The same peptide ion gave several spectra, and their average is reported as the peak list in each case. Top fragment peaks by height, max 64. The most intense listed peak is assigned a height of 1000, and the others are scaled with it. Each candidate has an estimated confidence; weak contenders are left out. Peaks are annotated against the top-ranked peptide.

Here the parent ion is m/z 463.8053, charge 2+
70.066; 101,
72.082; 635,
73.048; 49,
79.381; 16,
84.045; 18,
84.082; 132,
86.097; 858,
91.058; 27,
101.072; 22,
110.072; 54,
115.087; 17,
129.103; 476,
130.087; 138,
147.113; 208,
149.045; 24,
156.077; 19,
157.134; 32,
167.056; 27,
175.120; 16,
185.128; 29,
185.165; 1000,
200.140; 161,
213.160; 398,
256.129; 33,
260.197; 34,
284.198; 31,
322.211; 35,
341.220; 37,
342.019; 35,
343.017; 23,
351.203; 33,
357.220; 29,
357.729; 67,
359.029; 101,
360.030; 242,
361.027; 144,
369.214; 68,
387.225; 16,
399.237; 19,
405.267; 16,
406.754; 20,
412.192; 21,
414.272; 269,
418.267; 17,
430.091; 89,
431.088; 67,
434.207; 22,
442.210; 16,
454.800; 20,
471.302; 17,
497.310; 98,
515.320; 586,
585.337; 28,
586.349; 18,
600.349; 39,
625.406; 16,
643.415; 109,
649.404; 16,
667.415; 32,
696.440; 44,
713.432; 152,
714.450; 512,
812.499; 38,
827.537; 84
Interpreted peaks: 147.113 = y1 +K; 260.197 = y2 +I; 418.267 = y4 +GT; 515.320 = y5 +P; 643.415 = y6 +K; 322.211 = y6(2+); 714.450 = y7 +A; 357.729 = y7(2+); 827.537 = y8 +L; 414.272 = y8(2+); 213.160 = b2 +VL; 284.198 = b3 +A; 667.415 = b7; 129.103 = y1-18; 130.087 = y1-17; 497.310 = y5-18; 625.406 = y6-18; 696.440 = y7-18; 405.267 = y8-18(2+); 649.404 = b7-18; 185.165 = a2; 454.800 = parent-18(2+); 157.134 = int LA-28; 185.128 = int LA; 200.140 = int AK; 256.129 = int PGT; 369.214 = int PGTI; 70.066 = immonium P; 72.082 = immonium V; 84.082 = immonium K-17; 86.097 = immonium L/I
First choice: VLAKPGTIK (confidence 99%)
Modified residues: none; Monoisotopic mass: 925.5961 Da; Matched intensity: 81%; Backbone bonds with an ion: 7 of 8; Residues the ladder does not order: G6-T7

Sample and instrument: The material is from Escherichia coli. Fragment ions were generated by HCD.